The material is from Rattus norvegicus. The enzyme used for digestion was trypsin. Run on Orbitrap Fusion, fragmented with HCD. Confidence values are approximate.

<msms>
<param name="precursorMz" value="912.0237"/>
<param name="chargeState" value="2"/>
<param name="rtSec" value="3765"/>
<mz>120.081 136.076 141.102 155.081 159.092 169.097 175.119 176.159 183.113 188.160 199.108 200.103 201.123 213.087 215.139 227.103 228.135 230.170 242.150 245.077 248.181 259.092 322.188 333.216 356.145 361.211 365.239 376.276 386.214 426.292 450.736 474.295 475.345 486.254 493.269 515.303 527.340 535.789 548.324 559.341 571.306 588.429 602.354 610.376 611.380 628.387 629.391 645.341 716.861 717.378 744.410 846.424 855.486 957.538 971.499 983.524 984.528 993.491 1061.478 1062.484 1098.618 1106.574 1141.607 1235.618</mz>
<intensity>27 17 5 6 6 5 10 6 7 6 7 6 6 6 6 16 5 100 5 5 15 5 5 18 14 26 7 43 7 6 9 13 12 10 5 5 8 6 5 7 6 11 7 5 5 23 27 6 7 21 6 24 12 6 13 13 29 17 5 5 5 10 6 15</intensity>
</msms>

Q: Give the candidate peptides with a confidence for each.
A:
  (+229.16)-MLQDEFLELVK(+229.16), 0.99

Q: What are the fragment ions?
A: 120.081 is imm F, 230.170 is tag ion, 333.216 is a(1), 361.211 is b(1), 376.276 is y(1), 474.295 is b(2), 475.345 is y(2), 588.429 is y(3), 602.354 is b(3), 717.378 is b(4), 846.424 is b(5), 993.491 is b(6), 1106.574 is b(7), 1235.618 is b(8)

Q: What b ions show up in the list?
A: b1, b2, b3, b4, b5, b6, b7 and b8.

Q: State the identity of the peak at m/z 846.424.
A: The peak at m/z 846.424 is b(5): the first 5 residues (MLQDE), charge 1+.

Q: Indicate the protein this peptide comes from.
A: Protein SERAC1 (Serac1, A0ABK0L0E4), residues 575 to 585.